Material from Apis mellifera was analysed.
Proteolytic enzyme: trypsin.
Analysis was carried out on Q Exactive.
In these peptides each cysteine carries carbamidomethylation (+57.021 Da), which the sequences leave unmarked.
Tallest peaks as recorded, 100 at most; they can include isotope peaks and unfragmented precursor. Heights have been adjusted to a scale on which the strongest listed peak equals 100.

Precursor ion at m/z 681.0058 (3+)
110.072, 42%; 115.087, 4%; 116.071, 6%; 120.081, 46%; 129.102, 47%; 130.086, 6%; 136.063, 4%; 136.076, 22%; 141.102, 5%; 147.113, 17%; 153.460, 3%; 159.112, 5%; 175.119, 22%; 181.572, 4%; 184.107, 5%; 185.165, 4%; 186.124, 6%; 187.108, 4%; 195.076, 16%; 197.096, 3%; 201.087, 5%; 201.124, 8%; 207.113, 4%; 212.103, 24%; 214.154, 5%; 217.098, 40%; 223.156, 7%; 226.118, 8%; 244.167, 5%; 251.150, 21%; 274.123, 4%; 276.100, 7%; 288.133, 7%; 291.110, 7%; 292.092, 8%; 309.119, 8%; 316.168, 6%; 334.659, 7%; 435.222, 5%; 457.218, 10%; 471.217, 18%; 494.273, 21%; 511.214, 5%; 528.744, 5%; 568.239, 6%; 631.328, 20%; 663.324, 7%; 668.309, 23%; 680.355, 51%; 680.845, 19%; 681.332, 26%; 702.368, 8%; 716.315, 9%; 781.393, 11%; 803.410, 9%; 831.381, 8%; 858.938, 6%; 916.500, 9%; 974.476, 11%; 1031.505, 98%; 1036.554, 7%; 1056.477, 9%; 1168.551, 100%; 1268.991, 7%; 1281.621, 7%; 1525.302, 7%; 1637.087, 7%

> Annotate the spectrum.
immonium H	110.07
immonium Y	136.08
y1	175.12
a2	184.11
b2-NH3	195.08
b2	212.10
int(LH-CO)	223.16
int(LH)	251.15
b3-NH3	309.12
y5²⁺	316.17
int(ASYI)	435.22
int(HGVY)	457.22
y4	494.27
y5	631.33
y6	702.37
y7	803.41
y9	974.48
y10	1031.51
y11	1168.55
y12	1281.62

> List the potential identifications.
NPNASYILHGGNTAHGVYR
Est. probability: 0.99
Alternatives: -

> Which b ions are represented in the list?
b2.

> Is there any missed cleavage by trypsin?
Count: 0.

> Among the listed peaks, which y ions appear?
y1, y4, y5, y6, y7, y9, y10, y11 and y12.

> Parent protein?
Indole-3-acetaldehyde oxidase (LOC724933, A0A7M7IGD2), residues 240 to 258.